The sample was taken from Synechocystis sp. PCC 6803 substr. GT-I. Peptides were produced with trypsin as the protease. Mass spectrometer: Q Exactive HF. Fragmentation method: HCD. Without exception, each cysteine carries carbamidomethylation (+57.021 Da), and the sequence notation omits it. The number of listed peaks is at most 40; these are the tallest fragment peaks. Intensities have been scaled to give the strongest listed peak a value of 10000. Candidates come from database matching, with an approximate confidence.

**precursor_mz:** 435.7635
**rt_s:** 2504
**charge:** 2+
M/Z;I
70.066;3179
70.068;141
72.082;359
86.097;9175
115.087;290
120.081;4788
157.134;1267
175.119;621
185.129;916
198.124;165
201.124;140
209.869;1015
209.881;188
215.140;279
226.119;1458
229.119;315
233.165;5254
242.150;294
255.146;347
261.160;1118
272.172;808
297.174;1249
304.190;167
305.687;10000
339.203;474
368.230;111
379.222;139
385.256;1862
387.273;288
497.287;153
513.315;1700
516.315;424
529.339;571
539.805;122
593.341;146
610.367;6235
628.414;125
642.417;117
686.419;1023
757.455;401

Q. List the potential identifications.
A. LFPQLPR
Conf.: 99%

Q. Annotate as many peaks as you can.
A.
70.066 imm P
86.097 imm L/I
120.081 imm F
175.119 y1
198.124 internal PQ-CO
226.119 internal PQ
233.165 a2
255.146 y2-NH3
261.160 b2
272.172 y2
297.174 y5-NH3++
305.687 y5++
339.203 internal PQL
368.230 y3-NH3
379.222 y6++
385.256 y3
513.315 y4
593.341 y5-NH3
610.367 y5
Likely also present: IAGLEVLR (2+), giving b2 185.129, b3 242.150, y3 387.273, y4 516.315, y6 686.419, y7 757.455